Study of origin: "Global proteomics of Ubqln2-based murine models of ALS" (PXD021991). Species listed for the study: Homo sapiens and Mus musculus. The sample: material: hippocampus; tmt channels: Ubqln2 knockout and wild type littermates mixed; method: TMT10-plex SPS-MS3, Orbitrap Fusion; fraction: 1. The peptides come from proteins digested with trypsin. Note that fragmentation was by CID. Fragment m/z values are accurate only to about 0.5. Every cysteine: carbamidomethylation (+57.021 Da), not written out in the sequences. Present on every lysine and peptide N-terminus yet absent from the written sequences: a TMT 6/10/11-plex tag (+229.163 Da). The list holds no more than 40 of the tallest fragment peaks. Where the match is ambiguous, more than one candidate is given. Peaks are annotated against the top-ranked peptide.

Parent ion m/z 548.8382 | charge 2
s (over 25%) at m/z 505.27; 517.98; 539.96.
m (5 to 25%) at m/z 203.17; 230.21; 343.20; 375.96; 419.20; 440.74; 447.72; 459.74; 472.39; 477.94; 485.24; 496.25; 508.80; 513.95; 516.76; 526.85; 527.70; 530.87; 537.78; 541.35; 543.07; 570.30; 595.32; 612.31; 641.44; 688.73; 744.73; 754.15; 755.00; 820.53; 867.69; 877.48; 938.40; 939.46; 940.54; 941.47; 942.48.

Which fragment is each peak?
203.17 (y2+), 343.20 (b1+), 485.24 (y5+), 539.96 (p-H2O++), 595.32 (b3-NH3+), 612.31 (b3+), 641.44 (y6+), 754.15 (y7+), 820.53 (b5-NH3+), 877.48 (b6-NH3+)

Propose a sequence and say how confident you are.
1. LLRPQGPS	99%

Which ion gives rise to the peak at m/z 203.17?
Assignment for m/z 203.17: y2+, i.e. the last 2 residues (PS), charge 1+.

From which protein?
Intermembrane lipid transfer protein VPS13C (Vps13c, Q8BX70, Mus musculus), residues 3741 to 3748.

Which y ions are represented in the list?
y2, y5, y6 and y7.